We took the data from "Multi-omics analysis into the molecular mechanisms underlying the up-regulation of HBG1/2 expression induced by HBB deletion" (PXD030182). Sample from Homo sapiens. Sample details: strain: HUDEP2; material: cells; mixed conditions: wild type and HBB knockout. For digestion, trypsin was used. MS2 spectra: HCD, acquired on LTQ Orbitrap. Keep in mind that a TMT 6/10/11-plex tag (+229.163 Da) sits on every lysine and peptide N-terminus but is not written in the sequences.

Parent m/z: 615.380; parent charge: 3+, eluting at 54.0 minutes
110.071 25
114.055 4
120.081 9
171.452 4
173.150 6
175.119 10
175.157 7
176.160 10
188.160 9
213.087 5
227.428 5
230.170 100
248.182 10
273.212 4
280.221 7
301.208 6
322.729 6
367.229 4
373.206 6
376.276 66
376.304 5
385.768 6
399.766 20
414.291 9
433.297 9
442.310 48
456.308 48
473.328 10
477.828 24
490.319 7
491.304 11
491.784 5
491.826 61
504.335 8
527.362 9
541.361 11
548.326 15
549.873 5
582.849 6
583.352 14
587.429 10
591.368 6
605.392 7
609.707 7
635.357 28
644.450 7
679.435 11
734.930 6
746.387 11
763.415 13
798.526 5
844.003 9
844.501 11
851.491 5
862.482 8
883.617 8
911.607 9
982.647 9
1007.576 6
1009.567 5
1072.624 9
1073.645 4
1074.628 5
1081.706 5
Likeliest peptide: KGPGLAVQSGDK (secure, 99%)
Modifications: only the fixed ones; Chemical formula: C73[13C]12H145N18[15N]3O23; Calculated monoisotopic mass: 1843.1136 Da; Intensity explained: 57%; Protein: RNA-binding protein 14 (RBM14, Q96PK6); Species: Homo sapiens; Neutral mass: 1843.118 Da; Residues whose order the peaks leave open: P3-G4
What each peak is: {"230.170": "tag ion", "322.729": "b2 2+", "373.206": "y5-H2O 2+", "376.276": "y1", "399.766": "b4 2+", "456.308": "b5 2+", "491.304": "y2", "491.826": "b6 2+", "541.361": "b7 2+", "548.326": "y3", "587.429": "b1", "605.392": "b8 2+", "609.707": "precursor-NH3 3+", "635.357": "y4", "644.450": "b2", "734.930": "b11 2+", "746.387": "y5-NH3", "763.415": "y5", "798.526": "b4", "862.482": "y6", "883.617": "a5", "911.607": "b5", "982.647": "b6", "1081.706": "b7"}